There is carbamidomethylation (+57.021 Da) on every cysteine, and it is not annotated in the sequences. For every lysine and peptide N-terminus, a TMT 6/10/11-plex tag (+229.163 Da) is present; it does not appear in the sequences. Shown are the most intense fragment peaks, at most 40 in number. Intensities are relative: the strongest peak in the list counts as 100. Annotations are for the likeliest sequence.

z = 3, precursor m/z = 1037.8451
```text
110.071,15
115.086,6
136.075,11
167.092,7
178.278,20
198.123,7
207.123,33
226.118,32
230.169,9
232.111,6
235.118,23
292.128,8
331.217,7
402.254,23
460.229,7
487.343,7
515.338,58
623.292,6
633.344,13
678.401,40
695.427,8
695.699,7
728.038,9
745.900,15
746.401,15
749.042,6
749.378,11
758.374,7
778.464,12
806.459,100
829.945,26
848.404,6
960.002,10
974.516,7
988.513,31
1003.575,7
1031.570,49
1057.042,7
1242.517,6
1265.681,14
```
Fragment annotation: 331.217 b1 +T | 402.254 b2 +A | 515.338 b3 +I | 678.401 b4 +Y | 806.459 b5 +Q | 1031.570 b7 +PQ | 1265.681 b9 +PH | 633.344 b9++ | 745.900 b11++ +PQ | 829.945 b13++ +PA | 960.002 b15++ +PY | 988.513 b16++ +G | 1057.042 b17++ +H | 487.343 a3 | 778.464 a5 | 1003.575 a7 | 198.123 int(QP-CO) | 207.123 int(PH-CO) | 226.118 int(QP) | 235.118 int(PH) | 292.128 int(YQ) | 460.229 int(PQPH) | 623.292 int(PAPYGH) | 110.071 imm. H | 136.075 imm. Y | 230.169 intact tag | 746.401 b11++ 13C
Peptide: TAIYQPQPHPQPAPYGHCVTDSGVVY, very likely
Monoisotopic mass: 3110.5123 Da
Precursor mass error: +0.4 ppm
Intensity explained: 85%
Cleavages seen: 12 of 25
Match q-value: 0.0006
Residues whose order the peaks leave open: P6-Q7, P8-H9, P10-Q11, P12-A13, P14-Y15, C18-Y26

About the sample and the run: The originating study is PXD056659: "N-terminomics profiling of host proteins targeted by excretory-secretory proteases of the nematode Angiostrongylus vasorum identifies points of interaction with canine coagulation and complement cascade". Species in the dataset: Canis lupus familiaris and Angiostrongylus vasorum. Experimental condition: material: serum; health: healthy; tmt channels: Angiostrongylus vasorum ESP-treated and PBS control, 5 dogs each; extract: post-polymer N-terminal peptides (TAILS). Proteolysis was carried out with trypsin. MS instrument: Orbitrap Fusion Lumos | fragmentation: HCD.